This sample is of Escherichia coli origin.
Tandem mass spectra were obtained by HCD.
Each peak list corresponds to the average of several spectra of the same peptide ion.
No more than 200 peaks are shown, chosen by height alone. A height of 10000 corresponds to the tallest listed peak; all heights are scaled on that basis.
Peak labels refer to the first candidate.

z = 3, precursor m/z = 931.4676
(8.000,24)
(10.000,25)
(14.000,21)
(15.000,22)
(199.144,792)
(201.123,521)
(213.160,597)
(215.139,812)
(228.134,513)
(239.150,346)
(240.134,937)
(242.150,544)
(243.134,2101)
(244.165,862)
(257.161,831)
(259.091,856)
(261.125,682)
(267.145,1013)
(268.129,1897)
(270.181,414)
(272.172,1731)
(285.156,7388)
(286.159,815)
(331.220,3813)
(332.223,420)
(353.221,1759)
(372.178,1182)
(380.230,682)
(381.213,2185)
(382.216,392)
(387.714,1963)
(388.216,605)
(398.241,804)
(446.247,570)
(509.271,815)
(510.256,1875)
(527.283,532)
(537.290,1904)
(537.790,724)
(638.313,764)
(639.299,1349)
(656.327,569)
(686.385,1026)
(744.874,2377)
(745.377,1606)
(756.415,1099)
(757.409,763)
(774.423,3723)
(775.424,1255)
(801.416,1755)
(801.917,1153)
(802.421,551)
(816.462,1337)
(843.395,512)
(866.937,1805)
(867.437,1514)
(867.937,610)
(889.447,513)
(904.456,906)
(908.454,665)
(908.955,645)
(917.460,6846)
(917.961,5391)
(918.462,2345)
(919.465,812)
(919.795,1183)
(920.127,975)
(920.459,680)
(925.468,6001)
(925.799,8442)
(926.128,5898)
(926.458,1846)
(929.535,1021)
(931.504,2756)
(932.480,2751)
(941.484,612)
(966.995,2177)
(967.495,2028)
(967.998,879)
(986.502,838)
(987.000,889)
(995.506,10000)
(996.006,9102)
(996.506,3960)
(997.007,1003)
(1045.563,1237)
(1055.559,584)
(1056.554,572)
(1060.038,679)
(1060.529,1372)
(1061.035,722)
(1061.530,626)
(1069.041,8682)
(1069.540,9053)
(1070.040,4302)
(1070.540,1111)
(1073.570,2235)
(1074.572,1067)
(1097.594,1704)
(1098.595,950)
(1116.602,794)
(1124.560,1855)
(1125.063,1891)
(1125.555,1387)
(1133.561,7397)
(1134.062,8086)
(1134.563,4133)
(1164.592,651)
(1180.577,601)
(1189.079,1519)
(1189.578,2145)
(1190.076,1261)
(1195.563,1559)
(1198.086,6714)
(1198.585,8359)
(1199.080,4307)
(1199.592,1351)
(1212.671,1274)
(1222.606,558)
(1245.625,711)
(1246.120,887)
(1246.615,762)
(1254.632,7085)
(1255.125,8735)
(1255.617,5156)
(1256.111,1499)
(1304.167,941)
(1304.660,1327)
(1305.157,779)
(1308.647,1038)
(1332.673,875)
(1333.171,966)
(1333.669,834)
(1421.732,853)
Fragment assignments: {"331.22": "y2", "446.25": "y3", "774.42": "y6", "387.71": "y6++", "889.45": "y7", "1073.57": "y9", "537.29": "y9++", "744.87": "y14++", "801.42": "y15++", "866.94": "y16++", "917.46": "y17++", "967.00": "y18++", "995.51": "y19++", "1069.04": "y20++", "1133.56": "y21++", "1198.09": "y22++", "1254.63": "y23++", "1304.17": "y24++", "1332.67": "y25++", "285.16": "b3", "398.24": "b4", "527.28": "b5", "656.33": "b6", "1060.53": "b10", "756.42": "y6-H2O", "1055.56": "y9-H2O", "908.45": "y17-H2O++", "986.50": "y19-H2O++", "1060.04": "y20-H2O++", "1124.56": "y21-H2O++", "1189.08": "y22-H2O++", "1245.63": "y23-H2O++", "267.15": "b3-H2O", "268.13": "b3-NH3", "380.23": "b4-H2O", "381.21": "b4-NH3", "509.27": "b5-H2O", "510.26": "b5-NH3", "638.31": "b6-H2O", "639.30": "b6-NH3", "843.40": "b8-NH3", "257.16": "a3", "925.47": "precursor-H2O+++", "201.12": "int(VT)", "213.16": "int(VL)", "215.14": "int(LE-CO)", "242.15": "int(IGA)", "243.13": "int(LE)", "259.09": "int(EE)", "270.18": "int(GVL)", "372.18": "int(LEE)", "286.16": "b3 13C", "332.22": "y2 13C", "382.22": "b4-NH3 13C", "388.22": "y6++ 13C", "537.79": "y9++ 13C", "745.38": "y14++ 13C", "757.41": "y6-H2O 13C", "775.42": "y6 13C", "801.92": "y15++ 13C", "802.42": "y15++ 13C2", "867.44": "y16++ 13C", "867.94": "y16++ 13C2", "908.96": "y17-H2O++ 13C", "917.96": "y17++ 13C", "918.46": "y17++ 13C2", "925.80": "precursor-H2O+++ 13C", "926.13": "precursor-H2O+++ 13C2", "926.46": "precursor-H2O+++ 13C3", "967.50": "y18++ 13C", "968.00": "y18++ 13C2", "987.00": "y19-H2O++ 13C", "996.01": "y19++ 13C", "996.51": "y19++ 13C2", "997.01": "y19++ 13C3", "1056.55": "y9-H2O 13C", "1061.53": "b10 13C", "1069.54": "y20++ 13C", "1070.04": "y20++ 13C2", "1070.54": "y20++ 13C3", "1074.57": "y9 13C", "1125.06": "y21-H2O++ 13C", "1125.56": "y21-H2O++ 13C2", "1134.06": "y21++ 13C", "1134.56": "y21++ 13C2", "1189.58": "y22-H2O++ 13C", "1190.08": "y22-H2O++ 13C2", "1198.59": "y22++ 13C", "1199.08": "y22++ 13C2", "1199.59": "y22++ 13C3", "1246.12": "y23-H2O++ 13C", "1246.62": "y23-H2O++ 13C2", "1255.13": "y23++ 13C", "1255.62": "y23++ 13C2", "1256.11": "y23++ 13C3", "1304.66": "y24++ 13C", "1305.16": "y24++ 13C2", "1333.17": "y25++ 13C", "1333.67": "y25++ 13C2"}
Possible sequences:
1) QGVLEEFGVTMIGATADAIDKAEDRR - 99%
Chemical formula: C118H194N34O42S | Monoisotopic mass: 2791.3811 Da | Backbone bonds with an ion: 17 of 25 | Protein match: Carbamoyl phosphate synthase large chain (carB, P00968) | Location: 105-130 | Species: Escherichia coli | Residues the ladder does not order: G13-D17, A18-I19, K21-E23